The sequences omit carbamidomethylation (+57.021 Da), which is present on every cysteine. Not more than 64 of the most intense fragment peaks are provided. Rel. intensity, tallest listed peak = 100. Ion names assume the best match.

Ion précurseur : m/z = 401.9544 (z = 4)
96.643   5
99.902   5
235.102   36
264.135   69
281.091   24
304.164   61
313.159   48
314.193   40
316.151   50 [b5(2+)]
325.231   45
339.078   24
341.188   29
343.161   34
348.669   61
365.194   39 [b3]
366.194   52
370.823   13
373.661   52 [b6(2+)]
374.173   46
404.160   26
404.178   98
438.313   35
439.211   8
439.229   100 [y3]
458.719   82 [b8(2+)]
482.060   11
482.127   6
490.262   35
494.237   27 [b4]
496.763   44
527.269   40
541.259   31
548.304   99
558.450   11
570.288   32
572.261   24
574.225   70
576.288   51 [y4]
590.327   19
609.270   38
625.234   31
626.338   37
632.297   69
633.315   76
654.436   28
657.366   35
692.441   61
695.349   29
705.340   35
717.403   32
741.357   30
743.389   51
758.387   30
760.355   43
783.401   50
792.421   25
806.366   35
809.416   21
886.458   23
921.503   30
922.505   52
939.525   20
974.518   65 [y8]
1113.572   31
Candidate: HNLEHDLGLHTYR (toss-up, 50%); else HNIEHDLGLHTYR (toss-up, 50%)
Measured neutral mass: 1603.788 Da

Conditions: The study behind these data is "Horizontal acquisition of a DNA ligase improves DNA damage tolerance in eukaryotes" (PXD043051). The biological material was derived from Adineta vaga. Sample details: material: whole animal soluble protein extract. Enzymatic digestion was performed using trypsin. Which instrument? timsTOF Pro.